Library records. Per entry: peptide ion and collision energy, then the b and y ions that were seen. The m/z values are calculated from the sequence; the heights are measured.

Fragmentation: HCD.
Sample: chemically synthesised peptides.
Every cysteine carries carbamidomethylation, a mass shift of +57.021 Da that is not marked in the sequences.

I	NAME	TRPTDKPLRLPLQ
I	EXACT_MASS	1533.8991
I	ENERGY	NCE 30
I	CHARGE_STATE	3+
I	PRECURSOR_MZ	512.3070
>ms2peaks
694.922:100.00 (b12++)
571.283:51.56 (b5)
147.076:49.49 (y1)
836.535:32.98 (y7)
699.378:31.96 (b6)
418.771:25.78 (y7++)
589.854:15.47 (b10++)
258.156:11.34 (b2)
533.312:9.28 (b9++)
739.482:8.25 (y6)
398.719:7.21 (b7++)
482.819:6.19 (y8++)
626.398:6.19 (y5)
638.380:6.19 (b11++)
456.257:5.15 (b4)
350.193:4.12 (b6++)
357.213:4.12 (y3)
639.382:4.12 (y11++)
590.856:3.09 (y10++)
260.160:2.06 (y2)
455.261:2.06 (b8++)
470.297:2.06 (y4)

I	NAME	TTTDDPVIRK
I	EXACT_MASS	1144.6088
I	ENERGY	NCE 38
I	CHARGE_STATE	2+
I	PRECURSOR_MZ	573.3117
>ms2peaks
612.419:100.00 (y5)
943.521:20.00 (y8)
727.446:15.00 (y6)
203.103:14.00 (b2)
842.473:11.00 (y7)
306.713:7.00 (y5++)
303.214:5.00 (y2)
416.298:4.00 (y3)
515.366:4.00 (y4)
147.113:3.00 (y1)
364.227:3.00 (y6++)
472.264:2.00 (y8++)
1044.568:2.00 (y9)
522.788:1.00 (y9++)

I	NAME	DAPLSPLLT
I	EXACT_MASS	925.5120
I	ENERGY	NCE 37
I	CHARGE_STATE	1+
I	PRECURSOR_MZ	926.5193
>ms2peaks
284.124:100.00 (b3)
443.286:79.98 (y4)
233.150:54.00 (y2)
397.208:35.01 (b4)
484.240:21.00 (b5)
530.318:12.00 (y5)
187.071:10.00 (b2)
346.234:8.00 (y3)
581.293:4.00 (b6)
740.455:3.00 (y7)
694.377:2.00 (b7)
120.066:1.00 (y1)

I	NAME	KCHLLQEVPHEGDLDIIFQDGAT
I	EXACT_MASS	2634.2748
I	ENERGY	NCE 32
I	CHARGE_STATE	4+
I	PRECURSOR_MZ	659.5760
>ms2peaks
886.425:100.00 (b15++)
942.967:66.99 (b16++)
120.066:24.00 (y1)
591.286:24.00 (b15+++)
999.509:23.00 (b17++)
1008.530:10.00 (b8)
772.370:9.00 (b13++)
191.103:6.00 (y2)
539.276:6.00 (b4)
652.360:5.00 (b5)
828.912:5.00 (b14++)
504.768:4.00 (b8++)
686.346:4.00 (b11++)
289.133:3.00 (b2)
326.684:3.00 (b5++)
426.192:3.00 (b3)
491.210:3.00 (y5)
515.249:3.00 (b13+++)
909.461:3.00 (b7)
1073.043:3.00 (b18++)
363.151:2.00 (y4)
390.713:2.00 (b6++)
621.824:2.00 (b10++)
628.981:2.00 (b16+++)
638.278:2.00 (y6)
780.419:2.00 (b6)
270.142:1.00 (b4++)

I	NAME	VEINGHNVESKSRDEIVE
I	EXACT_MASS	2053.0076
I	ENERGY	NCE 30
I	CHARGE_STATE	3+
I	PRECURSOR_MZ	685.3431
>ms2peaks
913.456:100.00 (y16++)
904.450:98.88 (b16++)
229.118:96.58 (b2)
148.060:68.16 (y1)
856.914:62.50 (y15++)
847.908:45.46 (b15++)
953.984:42.04 (b17++)
247.129:32.96 (y2)
977.977:32.96 (y17++)
799.892:26.15 (y14++)
783.387:20.46 (b14++)
771.381:13.64 (y13++)
847.416:11.36 (y7)
1062.543:11.36 (y9)
863.437:7.95 (b8)
342.202:6.82 (b3)
531.775:6.82 (y9++)
764.369:6.82 (b7)
992.480:6.82 (b9)
650.326:5.68 (b6)

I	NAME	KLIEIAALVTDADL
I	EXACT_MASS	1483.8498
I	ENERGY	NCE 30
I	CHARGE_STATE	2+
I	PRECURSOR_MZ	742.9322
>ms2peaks
852.555:100.00 (b8)
739.471:58.01 (b7)
951.624:58.01 (b9)
247.129:56.01 (y2)
597.397:29.00 (b5)
132.102:18.99 (y1)
426.781:18.99 (b8++)
668.434:18.99 (b6)
534.241:16.00 (y5)
476.315:13.00 (b9++)
484.313:12.00 (b4)
318.166:11.00 (y3)
526.839:11.00 (b10++)
1167.698:11.00 (b11)
355.270:10.00 (b3)
1052.671:9.00 (b10)
633.309:7.00 (y6)
1238.735:7.00 (b12)
1353.762:7.00 (b13)
433.193:6.00 (y4)
370.239:5.00 (b7++)
242.186:3.00 (b2)
584.353:3.00 (b11++)
619.871:3.00 (b12++)
746.393:2.00 (y7)

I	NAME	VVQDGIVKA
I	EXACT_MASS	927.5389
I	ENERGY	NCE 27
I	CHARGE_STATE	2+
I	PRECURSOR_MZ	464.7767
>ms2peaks
730.409:100.00 (y7)
199.144:40.99 (b2)
602.351:24.00 (y6)
829.478:23.00 (y8)
218.150:16.00 (y2)
487.324:12.00 (y5)
365.708:11.00 (y7++)
317.218:10.00 (y3)
415.243:10.00 (y8++)
327.203:6.00 (b3)
612.335:6.00 (b6)
711.404:3.00 (b7)
442.230:2.00 (b4)
499.251:1.00 (b5)